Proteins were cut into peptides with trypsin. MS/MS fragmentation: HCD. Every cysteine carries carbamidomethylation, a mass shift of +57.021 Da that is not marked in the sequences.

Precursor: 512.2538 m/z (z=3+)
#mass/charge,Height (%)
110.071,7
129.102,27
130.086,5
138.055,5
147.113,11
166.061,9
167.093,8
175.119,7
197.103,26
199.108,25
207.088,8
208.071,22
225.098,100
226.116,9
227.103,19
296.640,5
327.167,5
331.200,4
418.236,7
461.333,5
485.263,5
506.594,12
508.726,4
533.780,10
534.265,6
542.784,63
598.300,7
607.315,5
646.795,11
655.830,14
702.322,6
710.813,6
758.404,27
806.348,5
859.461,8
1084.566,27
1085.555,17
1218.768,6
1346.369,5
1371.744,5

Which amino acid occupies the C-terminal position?
Lysine, written K.

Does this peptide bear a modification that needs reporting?
The answer is no.

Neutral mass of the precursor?
The neutral mass is 1533.740 Da, from (m/z − 1.00728) × 3.

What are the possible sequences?
SHPEPQTPKDSPSK
Certainty: almost certain

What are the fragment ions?
110.071  immonium H
129.102  y1-H2O+
130.086  y1-NH3+
147.113  y1+
197.103  a2+
199.108  int TP
207.088  b2-H2O+
225.098  b2+
227.103  int PE
327.167  int PQT
331.200  y3+
418.236  y4+
485.263  y9-H2O++
533.780  y10-H2O++
534.265  y10-NH3++
542.784  y10++
598.300  y11-H2O++
607.315  y11++
655.830  y12++
758.404  y7+
859.461  y8+
1084.566  y10+

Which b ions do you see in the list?
b2.